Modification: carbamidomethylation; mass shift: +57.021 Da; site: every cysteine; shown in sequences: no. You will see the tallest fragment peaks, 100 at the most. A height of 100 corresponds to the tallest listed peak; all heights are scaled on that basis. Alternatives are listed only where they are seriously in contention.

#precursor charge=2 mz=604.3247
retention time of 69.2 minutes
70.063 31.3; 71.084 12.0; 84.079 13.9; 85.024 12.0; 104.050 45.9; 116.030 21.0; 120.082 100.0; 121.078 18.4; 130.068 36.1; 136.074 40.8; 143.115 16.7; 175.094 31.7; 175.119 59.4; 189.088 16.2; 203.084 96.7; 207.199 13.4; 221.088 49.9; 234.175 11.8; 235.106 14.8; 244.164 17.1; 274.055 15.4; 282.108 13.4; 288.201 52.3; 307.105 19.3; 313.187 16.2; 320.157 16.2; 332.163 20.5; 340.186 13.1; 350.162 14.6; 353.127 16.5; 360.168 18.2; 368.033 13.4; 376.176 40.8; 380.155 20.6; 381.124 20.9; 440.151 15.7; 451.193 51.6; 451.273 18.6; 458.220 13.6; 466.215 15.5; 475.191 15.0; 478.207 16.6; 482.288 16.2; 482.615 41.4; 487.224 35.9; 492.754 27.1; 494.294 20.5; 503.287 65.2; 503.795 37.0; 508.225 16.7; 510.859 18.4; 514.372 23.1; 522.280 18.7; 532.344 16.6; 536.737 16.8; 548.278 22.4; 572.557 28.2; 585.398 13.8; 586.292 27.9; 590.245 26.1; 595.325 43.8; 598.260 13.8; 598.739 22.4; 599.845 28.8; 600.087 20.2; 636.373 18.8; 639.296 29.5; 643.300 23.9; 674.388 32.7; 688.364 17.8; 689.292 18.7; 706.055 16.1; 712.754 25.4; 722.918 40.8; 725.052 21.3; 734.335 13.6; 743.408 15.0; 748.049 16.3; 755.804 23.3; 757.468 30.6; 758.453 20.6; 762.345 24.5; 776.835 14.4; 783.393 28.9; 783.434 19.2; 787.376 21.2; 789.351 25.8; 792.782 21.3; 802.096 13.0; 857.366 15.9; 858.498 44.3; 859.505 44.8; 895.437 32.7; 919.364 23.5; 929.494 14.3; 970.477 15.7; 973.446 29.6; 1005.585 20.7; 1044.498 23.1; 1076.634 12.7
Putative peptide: MAFTGDALLIR - 90%
Formula: C54H90N14O15S
Precursor mass error: -6.8 ppm
Explained intensity: 31%
Backbone bonds with an ion: 8 of 10
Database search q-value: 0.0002
Observed mass: 1206.635 Da
Residues the ladder does not order: M1-A2
Marked peaks: 120.082 is immonium F, 203.084 is b2, 503.287 is y9++, 175.119 is y1, 288.201 is y2, 451.193 is b4, 104.050 is immonium M, 859.505 is y8 13C, 858.498 is y8, 595.325 is precursor-H2O++, 757.468 is y7, 789.351 is b8-H2O, 514.372 is y4, 1005.585 is y9, 494.294 is y9-H2O++, 508.225 is b5, 320.157 is internal AFT, 585.398 is y5

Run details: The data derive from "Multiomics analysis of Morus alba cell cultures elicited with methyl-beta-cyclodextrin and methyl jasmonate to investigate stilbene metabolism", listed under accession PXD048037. Derived from Morus alba. The sample: material: suspension culture cells; extract: total protein, phenol extraction, tryptic digest. Cleaved with trypsin. Spectra were recorded on 6550 iFunnel Q-TOF LC/MS using CID fragmentation.